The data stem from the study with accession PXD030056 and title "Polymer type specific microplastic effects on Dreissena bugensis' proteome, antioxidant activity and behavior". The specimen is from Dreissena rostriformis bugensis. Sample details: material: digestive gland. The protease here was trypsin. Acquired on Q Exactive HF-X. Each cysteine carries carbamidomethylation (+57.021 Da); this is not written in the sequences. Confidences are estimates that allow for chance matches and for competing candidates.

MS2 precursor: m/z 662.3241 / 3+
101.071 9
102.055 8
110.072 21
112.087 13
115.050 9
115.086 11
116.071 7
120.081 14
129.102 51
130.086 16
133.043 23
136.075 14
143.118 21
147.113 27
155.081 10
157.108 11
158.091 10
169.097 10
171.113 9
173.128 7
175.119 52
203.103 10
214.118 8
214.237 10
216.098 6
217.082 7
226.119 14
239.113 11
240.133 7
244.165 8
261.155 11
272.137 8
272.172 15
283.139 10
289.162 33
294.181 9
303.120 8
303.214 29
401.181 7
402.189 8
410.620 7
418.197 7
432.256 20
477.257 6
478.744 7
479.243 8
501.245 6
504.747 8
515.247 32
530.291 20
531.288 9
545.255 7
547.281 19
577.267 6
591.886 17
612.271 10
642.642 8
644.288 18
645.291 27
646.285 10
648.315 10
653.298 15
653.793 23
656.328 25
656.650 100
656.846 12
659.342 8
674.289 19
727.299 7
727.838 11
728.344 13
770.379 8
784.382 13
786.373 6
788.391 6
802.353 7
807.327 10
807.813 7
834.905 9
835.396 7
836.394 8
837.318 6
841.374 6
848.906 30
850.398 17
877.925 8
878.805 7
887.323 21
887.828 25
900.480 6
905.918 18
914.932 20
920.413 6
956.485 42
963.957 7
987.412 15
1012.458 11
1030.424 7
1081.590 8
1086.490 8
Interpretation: REQMEQARPAEQLEGGR (firm, 99%)
Elemental formula: C79H133N29O29S | Theoretical neutral mass: 1983.9545 Da | Bond coverage: 13 of 16 | Stretches of unproven order: A7-R8, P9-A10
Ion assignments:
prec-NH3+++	656.650
y1	175.119
y9	956.485
y3	289.162
b8++	515.247
b14++	848.906
prec-H2O+++	656.328
y16++	914.932
b5	674.289
b16++	905.918
y15++	850.398
b12++ M+1	728.344
imm R-NH3	112.087
b13++	784.382
y1-H2O	157.108
b12++	727.838
b8-NH3	1012.458
y1-NH3	158.091
imm Q	101.071
y5	531.288
y7-H2O	770.379
y3-NH3	272.137
y6	659.342
imm E	102.055
y9++ M+1	479.243
y4	418.197
b4	545.255
b6	802.353
y4-NH3	401.181
y9++	478.744
y14++	786.373
y7	788.391